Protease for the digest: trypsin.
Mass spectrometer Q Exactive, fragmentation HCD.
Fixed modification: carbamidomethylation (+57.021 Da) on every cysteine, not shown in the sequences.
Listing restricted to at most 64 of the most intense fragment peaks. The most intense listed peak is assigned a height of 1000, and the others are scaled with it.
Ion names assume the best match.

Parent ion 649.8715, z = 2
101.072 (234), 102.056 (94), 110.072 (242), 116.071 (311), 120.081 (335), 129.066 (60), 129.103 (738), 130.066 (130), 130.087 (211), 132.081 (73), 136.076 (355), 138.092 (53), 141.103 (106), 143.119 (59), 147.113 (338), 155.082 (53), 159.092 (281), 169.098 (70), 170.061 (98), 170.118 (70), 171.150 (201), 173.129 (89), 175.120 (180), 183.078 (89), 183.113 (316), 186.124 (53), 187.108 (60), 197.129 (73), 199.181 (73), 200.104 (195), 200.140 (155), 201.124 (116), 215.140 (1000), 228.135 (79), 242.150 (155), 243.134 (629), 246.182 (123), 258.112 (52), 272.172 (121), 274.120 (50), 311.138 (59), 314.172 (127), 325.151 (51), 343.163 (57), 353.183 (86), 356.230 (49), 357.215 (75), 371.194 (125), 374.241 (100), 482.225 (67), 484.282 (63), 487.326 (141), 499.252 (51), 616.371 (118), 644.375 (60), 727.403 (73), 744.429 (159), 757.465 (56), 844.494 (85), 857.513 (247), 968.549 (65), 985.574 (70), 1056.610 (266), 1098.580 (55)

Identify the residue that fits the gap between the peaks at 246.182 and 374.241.
Delta = 128.059; match: glutamine (Q) (residue mass 128.059).

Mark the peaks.
101.072 is a1, 102.056 is Imm-E, 129.103 is y1-18, 130.087 is y1-17, 147.113 is y1, 242.150 is b2, 246.182 is y2, 356.230 is y3-18, 357.215 is y3-17, 374.241 is y3, 487.326 is y4, 616.371 is y5, 727.403 is y6-18, 968.549 is y8-18

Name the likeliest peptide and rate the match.
QLALQEEIQVK, near certain

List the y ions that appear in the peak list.
y1, y2, y3, y4 and y5.